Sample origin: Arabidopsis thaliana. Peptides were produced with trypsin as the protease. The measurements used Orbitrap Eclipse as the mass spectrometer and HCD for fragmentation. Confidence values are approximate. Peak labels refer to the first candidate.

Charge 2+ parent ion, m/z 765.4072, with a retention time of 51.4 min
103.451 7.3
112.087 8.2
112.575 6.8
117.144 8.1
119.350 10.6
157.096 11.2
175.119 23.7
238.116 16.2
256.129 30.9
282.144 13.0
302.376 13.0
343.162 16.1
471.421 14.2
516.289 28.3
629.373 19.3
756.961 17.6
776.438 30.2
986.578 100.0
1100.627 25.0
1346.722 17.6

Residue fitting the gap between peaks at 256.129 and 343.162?
Delta = 87.033; match: serine (S) (residue mass 87.032).

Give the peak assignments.
imm. R-NH3 (112.087), a2 (157.096), y1 (175.119), b3-H2O (238.116), b3 (256.129), b4 (343.162), y6 (516.289), y7 (629.373), y8 (776.438), y10 (986.578), y11 (1100.627)

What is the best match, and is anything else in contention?
1. SPASSNPLFLGGAGVR	0.99

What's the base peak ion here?
At m/z 986.578: y10, corresponding to the last 10 residues (PLFLGGAGVR), charge 1+.

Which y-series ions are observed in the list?
y1, y6, y7, y8, y10 and y11.

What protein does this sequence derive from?
Chalcone--flavanone isomerase 1 (CHI1, P41088), residues 32 to 47 (shared; other genes: 3).

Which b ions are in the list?
b3 and b4.